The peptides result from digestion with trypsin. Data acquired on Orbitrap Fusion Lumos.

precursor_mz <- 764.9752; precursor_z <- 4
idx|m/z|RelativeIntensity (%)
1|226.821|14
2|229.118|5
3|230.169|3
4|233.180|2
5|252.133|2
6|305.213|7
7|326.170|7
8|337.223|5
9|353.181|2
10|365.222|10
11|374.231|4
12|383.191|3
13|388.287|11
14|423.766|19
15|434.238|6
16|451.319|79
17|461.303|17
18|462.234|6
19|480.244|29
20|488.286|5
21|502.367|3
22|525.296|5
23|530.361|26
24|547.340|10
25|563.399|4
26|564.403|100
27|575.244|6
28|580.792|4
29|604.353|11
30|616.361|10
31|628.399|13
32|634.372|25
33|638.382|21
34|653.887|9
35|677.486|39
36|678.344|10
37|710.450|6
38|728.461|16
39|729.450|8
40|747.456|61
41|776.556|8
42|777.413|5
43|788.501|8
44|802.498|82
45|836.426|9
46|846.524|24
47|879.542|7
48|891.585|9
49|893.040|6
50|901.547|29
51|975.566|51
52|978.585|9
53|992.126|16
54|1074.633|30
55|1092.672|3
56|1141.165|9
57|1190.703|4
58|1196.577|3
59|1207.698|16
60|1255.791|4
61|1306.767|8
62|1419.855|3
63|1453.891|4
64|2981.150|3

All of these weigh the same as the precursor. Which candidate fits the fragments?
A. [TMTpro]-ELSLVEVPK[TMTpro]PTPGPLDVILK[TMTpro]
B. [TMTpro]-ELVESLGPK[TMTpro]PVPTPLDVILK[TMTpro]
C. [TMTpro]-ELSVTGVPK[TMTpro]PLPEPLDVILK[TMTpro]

Result: A, [TMTpro]-ELSLVEVPK[TMTpro]PTPGPLDVILK[TMTpro]. b and y ions matched to peaks: 20 for A, 12 for B and 11 for C.

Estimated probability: 0.99
Fragment ions: internal-VE = 229.118, internal-PGP = 252.133, intact tag = 305.213, internal-EVP = 326.170, internal-PTPG = 353.181, internal-GPLD = 383.191, y1 = 451.319, internal-PGPLD = 480.244, internal-PK[TMTpro]-CO = 502.367, internal-PK[TMTpro] = 530.361, b2 = 547.340, y2 = 564.403, b3-H2O = 616.361, y9²⁺ = 628.399, b3 = 634.372, y3 = 677.486, internal-PK[TMTpro]PT = 728.461, b4-H2O = 729.450, b4 = 747.456, y4 = 776.556, b9²⁺ = 802.498, b5 = 846.524, y5 = 891.585, b11-NH3²⁺ = 893.040, b11²⁺ = 901.547, b6 = 975.566, b13²⁺ = 978.585, y13²⁺ = 992.126, b7 = 1074.633, b16²⁺ = 1141.165, b17²⁺ = 1190.703, y9 = 1255.791, y11 = 1453.891